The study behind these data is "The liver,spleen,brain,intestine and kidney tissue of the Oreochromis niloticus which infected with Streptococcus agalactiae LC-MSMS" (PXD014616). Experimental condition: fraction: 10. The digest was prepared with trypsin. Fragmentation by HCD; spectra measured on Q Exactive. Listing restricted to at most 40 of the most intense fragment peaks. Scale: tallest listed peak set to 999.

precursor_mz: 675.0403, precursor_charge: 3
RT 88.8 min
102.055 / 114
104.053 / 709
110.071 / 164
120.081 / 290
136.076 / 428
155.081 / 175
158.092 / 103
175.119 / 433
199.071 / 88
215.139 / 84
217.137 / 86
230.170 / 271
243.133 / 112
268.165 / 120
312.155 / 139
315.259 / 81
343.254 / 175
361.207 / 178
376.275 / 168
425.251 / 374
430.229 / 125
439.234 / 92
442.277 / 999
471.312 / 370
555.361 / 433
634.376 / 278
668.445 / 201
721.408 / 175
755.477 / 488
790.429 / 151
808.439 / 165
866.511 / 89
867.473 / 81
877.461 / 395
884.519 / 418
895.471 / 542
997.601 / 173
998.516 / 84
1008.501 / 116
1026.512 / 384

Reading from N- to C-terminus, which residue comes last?
Arginine [R].

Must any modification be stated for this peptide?
Yes: a TMT 6/10/11-plex tag on the N-terminus.

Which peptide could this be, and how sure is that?
(+229.16)-IQYSSSMLESLLPGIR, 99%

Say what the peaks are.
175.119  y1
442.277  y4
555.361  y5
668.445  y6
755.477  y7
884.519  y8
997.601  y9
343.254  b1
471.312  b2
634.376  b3
721.408  b4
808.439  b5
895.471  b6
1026.512  b7
158.092  y1-NH3
425.251  y4-NH3
866.511  y8-H2O
790.429  b5-H2O
877.461  b6-H2O
1008.501  b7-H2O
315.259  a1
867.473  a6
998.516  a7
155.081  int PG
215.139  int LE-CO
243.133  int LE
268.165  int LPG
102.055  imm(E)
104.053  imm(M)
136.076  imm(Y)
230.170  intact tag

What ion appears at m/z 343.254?
The m/z 343.254 peak is b1, meaning the first residue (I), charge 1+.

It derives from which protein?
Aminopeptidase (NPEPPS, A0A669EJ52), residues 617 to 632.

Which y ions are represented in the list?
y1, y4, y5, y6, y7, y8 and y9.